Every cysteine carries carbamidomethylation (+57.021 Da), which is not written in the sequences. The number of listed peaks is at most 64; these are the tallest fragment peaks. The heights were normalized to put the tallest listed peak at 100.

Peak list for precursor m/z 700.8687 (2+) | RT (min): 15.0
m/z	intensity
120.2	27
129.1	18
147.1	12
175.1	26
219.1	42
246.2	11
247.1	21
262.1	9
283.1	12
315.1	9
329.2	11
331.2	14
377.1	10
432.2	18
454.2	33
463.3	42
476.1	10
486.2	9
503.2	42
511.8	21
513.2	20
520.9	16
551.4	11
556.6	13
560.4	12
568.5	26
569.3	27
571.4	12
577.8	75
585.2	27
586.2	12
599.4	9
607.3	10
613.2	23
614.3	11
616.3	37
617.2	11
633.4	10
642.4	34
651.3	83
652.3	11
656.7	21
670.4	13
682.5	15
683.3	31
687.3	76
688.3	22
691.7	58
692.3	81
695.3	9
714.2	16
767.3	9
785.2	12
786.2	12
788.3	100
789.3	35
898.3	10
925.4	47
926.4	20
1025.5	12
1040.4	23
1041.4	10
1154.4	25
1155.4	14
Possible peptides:
  VFNDHTALATGVR, probability 99%
Mods: none; Precursor error: +1.5 ppm; Backbone bonds with an ion: 11 of 12; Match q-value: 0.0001; Precursor neutral mass: 1399.723 Da; Residues the ladder does not order: G11-V12
Fragment ions: 175.1 y1, 331.2 y3, 432.2 y4, 503.2 y5, 616.3 y6, 687.3 y7, 788.3 y8, 925.4 y9, 463.3 y9 2+, 1040.4 y10, 520.9 y10 2+, 1154.4 y11, 577.8 y11 2+, 651.3 y12 2+, 247.1 b2, 476.1 b4, 613.2 b5, 714.2 b6, 785.2 b7, 898.3 b8, 486.2 y5-NH3, 767.3 b7-H2O, 219.1 a2, 585.2 a5, 691.7 precursor-H2O 2+, 614.3 b5 M+1, 617.2 y6 M+1, 688.3 y7 M+1, 789.3 y8 M+1, 926.4 y9 M+1, 1041.4 y10 M+1, 1155.4 y11 M+1

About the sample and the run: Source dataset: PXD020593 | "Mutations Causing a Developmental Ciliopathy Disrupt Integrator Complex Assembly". Organisms in this study: Drosophila melanogaster and Homo sapiens. The sample: strain: S2. Cleavage enzyme: trypsin. Instrument: Orbitrap Fusion. The fragment scans are low resolution (about ±0.5 m/z).